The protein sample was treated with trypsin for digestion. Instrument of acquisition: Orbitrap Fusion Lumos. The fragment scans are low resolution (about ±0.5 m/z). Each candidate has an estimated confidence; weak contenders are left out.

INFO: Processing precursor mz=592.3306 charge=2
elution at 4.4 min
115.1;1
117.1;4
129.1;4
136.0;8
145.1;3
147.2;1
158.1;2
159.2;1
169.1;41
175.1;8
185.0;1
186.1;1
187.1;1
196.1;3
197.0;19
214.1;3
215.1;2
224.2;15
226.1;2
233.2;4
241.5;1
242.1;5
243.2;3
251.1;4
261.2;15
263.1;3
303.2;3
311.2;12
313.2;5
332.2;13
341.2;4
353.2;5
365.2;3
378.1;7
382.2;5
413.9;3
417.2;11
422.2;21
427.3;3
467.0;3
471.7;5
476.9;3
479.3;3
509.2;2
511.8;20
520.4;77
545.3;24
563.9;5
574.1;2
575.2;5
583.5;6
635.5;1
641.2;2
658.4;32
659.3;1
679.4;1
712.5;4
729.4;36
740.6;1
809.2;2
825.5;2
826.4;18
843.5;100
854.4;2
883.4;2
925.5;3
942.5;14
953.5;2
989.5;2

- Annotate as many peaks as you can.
  y1 175.1 | y2 303.2 | y3 417.2 | y4 545.3 | y5 658.4 | y6 729.4 | y6^2 365.2 | y7 843.5 | y7^2 422.2 | y8 942.5 | y8^2 471.7 | y9^2 520.4 | y10^2 563.9 | b2 145.1 | b3 242.1 | b4 341.2 | y1-NH3 158.1 | y6-NH3 712.5 | y7-NH3 826.4 | y8-NH3 925.5 | b3-H2O 224.2 | b6-NH3 509.2 | a2 117.1 | a3 214.1 | a4 313.2 | prec-H2O^2 583.5 | y5 13C 659.3

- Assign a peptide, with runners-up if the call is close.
  GSPVNALQNKR
Estimated confidence: 99%

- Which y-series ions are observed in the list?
  y1, y2, y3, y4, y5, y6, y7, y8, y9 and y10.